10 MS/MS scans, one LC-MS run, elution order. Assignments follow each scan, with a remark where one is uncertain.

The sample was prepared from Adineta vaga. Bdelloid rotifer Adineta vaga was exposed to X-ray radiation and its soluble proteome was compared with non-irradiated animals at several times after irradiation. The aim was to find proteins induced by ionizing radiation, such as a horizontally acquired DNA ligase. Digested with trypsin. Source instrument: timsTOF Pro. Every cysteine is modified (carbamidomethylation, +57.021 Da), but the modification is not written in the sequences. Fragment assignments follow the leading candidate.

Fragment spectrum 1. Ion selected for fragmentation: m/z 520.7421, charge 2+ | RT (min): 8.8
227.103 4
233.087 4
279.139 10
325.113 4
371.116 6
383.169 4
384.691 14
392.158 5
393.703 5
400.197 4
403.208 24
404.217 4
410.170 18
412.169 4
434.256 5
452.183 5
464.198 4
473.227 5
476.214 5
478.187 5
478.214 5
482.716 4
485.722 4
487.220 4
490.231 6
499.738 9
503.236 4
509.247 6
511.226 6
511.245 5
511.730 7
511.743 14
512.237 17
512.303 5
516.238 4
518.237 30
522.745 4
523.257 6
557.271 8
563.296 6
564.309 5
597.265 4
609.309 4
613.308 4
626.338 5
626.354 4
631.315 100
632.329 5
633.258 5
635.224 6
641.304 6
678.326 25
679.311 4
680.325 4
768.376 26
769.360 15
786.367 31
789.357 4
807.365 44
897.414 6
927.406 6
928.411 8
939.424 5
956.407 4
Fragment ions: y_3 +NNR = 403.208, y_4 +D = 518.237, y_5 +I = 631.315, y_6 +H = 768.376, y_6++ = 384.691, y_7 +E = 897.414, b_3 +[+42.0106]-TEH = 410.170, b_4 +I = 523.257, y_5-H2O = 613.308, b_3-H2O = 392.158, precursor-H2O++ = 511.730, precursor-NH3++ = 512.237
Best hit: [+42.0106]-TEHIDNNR
Estimated probability: 99%

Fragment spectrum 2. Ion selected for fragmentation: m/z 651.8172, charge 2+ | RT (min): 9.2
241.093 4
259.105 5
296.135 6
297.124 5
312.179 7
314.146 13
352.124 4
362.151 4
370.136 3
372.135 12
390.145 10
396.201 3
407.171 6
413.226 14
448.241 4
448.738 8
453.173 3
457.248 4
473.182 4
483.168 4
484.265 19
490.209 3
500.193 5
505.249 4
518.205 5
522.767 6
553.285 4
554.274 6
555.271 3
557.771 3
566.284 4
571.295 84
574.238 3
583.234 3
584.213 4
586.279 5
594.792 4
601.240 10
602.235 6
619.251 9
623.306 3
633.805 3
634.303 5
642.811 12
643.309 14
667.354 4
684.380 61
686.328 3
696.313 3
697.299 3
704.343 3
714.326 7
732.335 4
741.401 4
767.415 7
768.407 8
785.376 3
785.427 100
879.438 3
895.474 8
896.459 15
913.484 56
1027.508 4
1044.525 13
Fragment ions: y_2 +HR = 312.179, y_3 +T = 413.226, y_4 +A = 484.265, y_5 +S = 571.295, y_6 +I = 684.380, y_7 +T = 785.427, y_8 +Q = 913.484, y_8++ = 457.248, y_9 +M = 1044.525, y_9++ = 522.767, y_10++ +S = 566.284, y_11++ +G = 594.792, y_12++ +G = 623.306, b_4 = 259.105, b_5 +M = 390.145, b_6 +Q = 518.205, b_7 +T = 619.251, b_8 +I = 732.335, y_3-NH3 = 396.201, y_5-H2O = 553.285, y_5-NH3 = 554.274, y_6-NH3 = 667.354, y_7-H2O = 767.415, y_7-NH3 = 768.407, y_8-H2O = 895.474, y_8-NH3 = 896.459, y_8-H2O++ = 448.241, y_8-NH3++ = 448.738, y_9-NH3 = 1027.508, y_10-NH3++ = 557.771, y_11-NH3++ = 586.279, b_4-H2O = 241.093, b_5-H2O = 372.135, b_6-H2O = 500.193, b_7-H2O = 601.240, b_8-H2O = 714.326, a_5 = 362.151, a_6 = 490.209, a_8 = 704.343, precursor-H2O++ = 642.811, precursor-NH3++ = 643.309
Best hit: GGGSMQTISATHR
Estimated probability: 99%

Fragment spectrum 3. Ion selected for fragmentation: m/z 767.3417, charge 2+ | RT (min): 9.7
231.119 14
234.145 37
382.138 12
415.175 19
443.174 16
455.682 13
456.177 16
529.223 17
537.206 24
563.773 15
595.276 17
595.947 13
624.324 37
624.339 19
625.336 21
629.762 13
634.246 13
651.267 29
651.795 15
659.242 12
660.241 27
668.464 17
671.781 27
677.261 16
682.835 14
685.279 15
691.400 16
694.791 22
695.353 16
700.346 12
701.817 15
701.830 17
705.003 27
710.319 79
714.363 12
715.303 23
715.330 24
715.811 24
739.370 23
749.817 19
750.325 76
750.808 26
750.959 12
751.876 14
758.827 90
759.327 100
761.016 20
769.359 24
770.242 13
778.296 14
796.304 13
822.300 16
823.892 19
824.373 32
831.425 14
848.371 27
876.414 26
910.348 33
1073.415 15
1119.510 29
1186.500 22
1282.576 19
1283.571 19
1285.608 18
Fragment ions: y_2 +SK = 234.145, y_5 +YLN = 624.339, y_6 +D = 739.370, y_7 +H = 876.414, y_9 +NE = 1119.510, y_10 +Y = 1282.576, y_11++ +H = 710.319, b_3 +NHY = 415.175, b_4 +N = 529.223, b_7 +EHD = 910.348, b_7++ = 455.682, b_8 +Y = 1073.415, b_8++ = 537.206, b_9 +L = 1186.500, y_11-NH3++ = 701.817, b_6-NH3 = 778.296, b_11-H2O++ = 685.279, precursor-NH3++ = 758.827, int. EHD = 382.138, precursor-NH3++ iso1 = 759.327, y_10 iso1 = 1283.571
Best hit: NHYNEHDYLNSK
Estimated probability: 99%

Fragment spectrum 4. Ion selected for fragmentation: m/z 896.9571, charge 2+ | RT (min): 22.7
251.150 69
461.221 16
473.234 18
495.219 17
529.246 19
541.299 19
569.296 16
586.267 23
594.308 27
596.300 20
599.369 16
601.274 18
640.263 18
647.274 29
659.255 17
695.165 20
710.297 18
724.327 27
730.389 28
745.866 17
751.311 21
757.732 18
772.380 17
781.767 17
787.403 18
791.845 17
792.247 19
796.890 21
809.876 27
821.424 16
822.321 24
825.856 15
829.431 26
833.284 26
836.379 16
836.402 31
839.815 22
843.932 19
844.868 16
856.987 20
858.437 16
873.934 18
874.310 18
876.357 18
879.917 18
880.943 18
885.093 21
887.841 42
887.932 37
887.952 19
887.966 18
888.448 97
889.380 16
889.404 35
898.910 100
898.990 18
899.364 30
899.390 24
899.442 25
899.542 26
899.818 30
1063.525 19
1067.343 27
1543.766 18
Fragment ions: y_6 = 730.389, b_2 +HL = 251.150, b_5 +TNQ = 594.308, b_7 +NQ = 836.402, b_9 +NL = 1063.525, b_13++ = 745.866, precursor-H2O++ = 887.952, precursor-NH3++ = 888.448
Best hit: HLTNQNQNLEANIQR
Estimated probability: 90%

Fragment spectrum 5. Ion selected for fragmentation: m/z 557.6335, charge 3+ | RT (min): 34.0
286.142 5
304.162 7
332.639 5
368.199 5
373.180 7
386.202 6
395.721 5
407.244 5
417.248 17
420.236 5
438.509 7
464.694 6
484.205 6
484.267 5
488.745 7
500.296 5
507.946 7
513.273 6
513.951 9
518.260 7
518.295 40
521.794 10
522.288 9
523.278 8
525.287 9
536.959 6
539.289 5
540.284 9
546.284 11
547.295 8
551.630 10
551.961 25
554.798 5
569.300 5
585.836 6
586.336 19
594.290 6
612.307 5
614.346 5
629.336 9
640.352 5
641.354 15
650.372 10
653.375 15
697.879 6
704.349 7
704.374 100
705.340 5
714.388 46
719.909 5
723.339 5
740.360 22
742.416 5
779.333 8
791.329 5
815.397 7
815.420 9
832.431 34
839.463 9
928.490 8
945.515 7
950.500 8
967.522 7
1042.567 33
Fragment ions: y_2 +ER = 304.162, y_3 +I = 417.248, y_4 +T = 518.295, y_5 +W = 704.374, y_6 +Q = 832.431, y_7 +L = 945.515, y_8 +P = 1042.567, y_8++ = 521.794, y_9++ +K = 585.836, y_11++ +EQ = 714.388, b_7 = 839.463, b_7++ = 420.236, b_8 +Q = 967.522, b_8++ = 484.267, y_6-NH3 = 815.397, y_7-NH3 = 928.490, y_8-NH3++ = 513.273, y_10-NH3++ = 641.354, b_4-NH3 = 484.205, b_5-NH3 = 612.307, b_8-NH3 = 950.500, precursor-H2O+++ = 551.630, precursor-NH3+++ = 551.961, int. KEQ = 386.202, int. PLQW = 525.287
Best hit: DKEQKPLQWTIER
Estimated probability: 95%

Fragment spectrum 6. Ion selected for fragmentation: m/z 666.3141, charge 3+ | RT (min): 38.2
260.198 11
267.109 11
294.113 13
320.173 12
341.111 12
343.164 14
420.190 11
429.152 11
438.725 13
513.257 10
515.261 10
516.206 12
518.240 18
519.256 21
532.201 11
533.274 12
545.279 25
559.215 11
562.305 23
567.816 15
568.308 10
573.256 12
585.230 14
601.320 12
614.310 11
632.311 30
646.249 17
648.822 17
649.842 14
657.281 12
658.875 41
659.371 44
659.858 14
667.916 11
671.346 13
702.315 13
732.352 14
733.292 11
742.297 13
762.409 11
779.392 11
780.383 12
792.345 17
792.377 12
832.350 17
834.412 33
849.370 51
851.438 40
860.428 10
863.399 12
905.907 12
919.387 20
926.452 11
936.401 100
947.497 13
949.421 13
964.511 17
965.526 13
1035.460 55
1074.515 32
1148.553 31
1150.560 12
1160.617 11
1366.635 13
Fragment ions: y_5 = 545.279, y_6 +S = 632.311, y_7 +C = 792.345, y_9 +SG = 936.401, y_10 +V = 1035.460, y_10++ = 518.240, b_7 = 702.315, b_8 +F = 849.370, b_11 +LVS = 1148.553, y_6-H2O = 614.310, y_9-NH3 = 919.387, b_6-H2O = 585.230, b_8-NH3 = 832.350
Best hit: ASDQSNVFLVSGCSGHGFK
Estimated probability: 90%

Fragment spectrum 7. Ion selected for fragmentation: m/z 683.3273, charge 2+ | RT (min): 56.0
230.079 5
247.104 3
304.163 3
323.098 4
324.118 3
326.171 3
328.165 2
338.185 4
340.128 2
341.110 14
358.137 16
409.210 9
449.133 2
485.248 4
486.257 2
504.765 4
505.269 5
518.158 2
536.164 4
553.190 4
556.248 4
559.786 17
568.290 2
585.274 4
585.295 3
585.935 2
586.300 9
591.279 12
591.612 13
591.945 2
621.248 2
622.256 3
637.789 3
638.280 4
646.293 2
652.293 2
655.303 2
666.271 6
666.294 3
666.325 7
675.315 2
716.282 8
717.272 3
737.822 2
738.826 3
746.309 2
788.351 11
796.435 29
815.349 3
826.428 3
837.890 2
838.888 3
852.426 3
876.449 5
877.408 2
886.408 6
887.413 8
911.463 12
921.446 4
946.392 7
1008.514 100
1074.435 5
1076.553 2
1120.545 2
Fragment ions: y_2 +YR = 338.185, y_3 +F = 485.248, y_4 +T = 586.300, y_6 +IP = 796.435, y_7 +D = 911.463, y_8 +P = 1008.514, y_8++ = 504.765, b_2 +DN = 230.079, b_3 +Q = 358.137, y_4-H2O = 568.290, y_5-NH3 = 666.325, y_9-H2O++ = 559.786, b_3-H2O = 340.128, b_3-NH3 = 341.110, b_5-NH3 = 553.190, b_6-NH3 = 666.271, int. PDI = 326.171, y_8++ iso1 = 505.269
Best hit: DNQPDIPTFYR
Estimated probability: 99%

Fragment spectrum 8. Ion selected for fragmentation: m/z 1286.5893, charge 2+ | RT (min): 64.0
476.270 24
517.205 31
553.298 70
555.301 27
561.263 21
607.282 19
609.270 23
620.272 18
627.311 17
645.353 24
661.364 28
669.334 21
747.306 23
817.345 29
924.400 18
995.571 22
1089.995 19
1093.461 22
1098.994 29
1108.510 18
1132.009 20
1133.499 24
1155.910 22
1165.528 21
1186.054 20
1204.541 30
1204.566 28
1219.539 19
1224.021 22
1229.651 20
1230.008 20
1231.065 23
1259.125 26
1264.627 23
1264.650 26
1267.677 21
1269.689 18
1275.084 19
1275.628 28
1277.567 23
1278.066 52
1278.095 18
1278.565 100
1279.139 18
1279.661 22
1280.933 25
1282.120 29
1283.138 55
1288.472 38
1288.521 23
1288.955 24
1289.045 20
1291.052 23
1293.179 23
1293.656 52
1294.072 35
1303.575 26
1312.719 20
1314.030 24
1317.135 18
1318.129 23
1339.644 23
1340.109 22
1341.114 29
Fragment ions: y_4 = 553.298, y_9 = 1204.566, b_5 = 607.282, b_19++ = 1132.009, y_18-NH3++ = 1098.994, b_20-H2O++ = 1204.541, precursor-H2O++ = 1277.567, precursor-NH3++ = 1278.066, precursor-NH3++ iso1 = 1278.565
Best hit: DKDTFGQNDAYIELYMDKDYK
Estimated probability: 60%

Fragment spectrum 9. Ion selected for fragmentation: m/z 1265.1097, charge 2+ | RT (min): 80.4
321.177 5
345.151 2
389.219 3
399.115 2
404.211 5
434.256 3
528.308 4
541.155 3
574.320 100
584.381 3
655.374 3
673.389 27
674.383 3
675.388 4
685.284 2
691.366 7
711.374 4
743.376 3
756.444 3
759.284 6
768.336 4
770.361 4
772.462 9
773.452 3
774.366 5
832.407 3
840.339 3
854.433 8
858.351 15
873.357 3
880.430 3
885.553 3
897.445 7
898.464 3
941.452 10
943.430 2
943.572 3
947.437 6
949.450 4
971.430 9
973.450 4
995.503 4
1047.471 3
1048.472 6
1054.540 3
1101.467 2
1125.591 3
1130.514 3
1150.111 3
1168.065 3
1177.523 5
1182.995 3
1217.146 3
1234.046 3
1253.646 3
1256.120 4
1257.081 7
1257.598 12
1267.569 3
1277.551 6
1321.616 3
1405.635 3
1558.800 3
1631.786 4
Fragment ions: y_3 +SSK = 321.177, y_6 +PGV = 574.320, y_7 +V = 673.389, y_8 +V = 772.462, y_9 +L = 885.553, y_15 = 1558.800, b_7 = 759.284, b_8 +V = 858.351, b_9 +I = 971.430, y_7-H2O = 655.374, b_8-H2O = 840.339, precursor-H2O++ = 1256.120
Best hit: DDDQGDLVIEQEETGLVVPGVSSK
Estimated probability: 90%

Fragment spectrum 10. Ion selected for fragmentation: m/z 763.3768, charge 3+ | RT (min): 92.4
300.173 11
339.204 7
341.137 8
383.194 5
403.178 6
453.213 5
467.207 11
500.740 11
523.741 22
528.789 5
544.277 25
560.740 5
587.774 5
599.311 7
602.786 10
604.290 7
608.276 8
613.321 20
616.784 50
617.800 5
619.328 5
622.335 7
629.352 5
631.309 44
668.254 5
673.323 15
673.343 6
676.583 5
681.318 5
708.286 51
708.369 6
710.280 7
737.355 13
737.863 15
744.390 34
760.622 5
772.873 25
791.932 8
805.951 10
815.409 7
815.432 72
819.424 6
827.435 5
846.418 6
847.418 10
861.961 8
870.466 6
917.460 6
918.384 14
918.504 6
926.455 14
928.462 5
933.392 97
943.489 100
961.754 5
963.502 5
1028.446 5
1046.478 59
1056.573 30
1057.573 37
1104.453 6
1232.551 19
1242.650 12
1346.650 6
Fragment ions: y_4 = 544.277, y_5 +S = 631.309, y_6 +L = 744.390, y_7 +A = 815.432, y_8 +Q = 943.489, y_9 +I = 1056.573, y_9++ = 528.789, y_10 +W = 1242.650, b_6 = 708.286, b_7++ +P = 403.178, b_8 +Q = 933.392, b_8++ = 467.207, b_9 +L = 1046.478, b_9++ = 523.741, b_10 +W = 1232.551, b_10++ = 616.784, b_11++ +I = 673.323, b_12++ +Q = 737.355, b_13++ +A = 772.873, y_8-NH3 = 926.455, y_10-NH3++ = 613.321, b_10-NH3++ = 608.276, int. LW = 300.173, int. PQL = 339.204, b_12++ iso1 = 737.863, y_9 iso1 = 1057.573
Best hit: KYGDEDPQLWIQALSYFSK
Estimated probability: 99%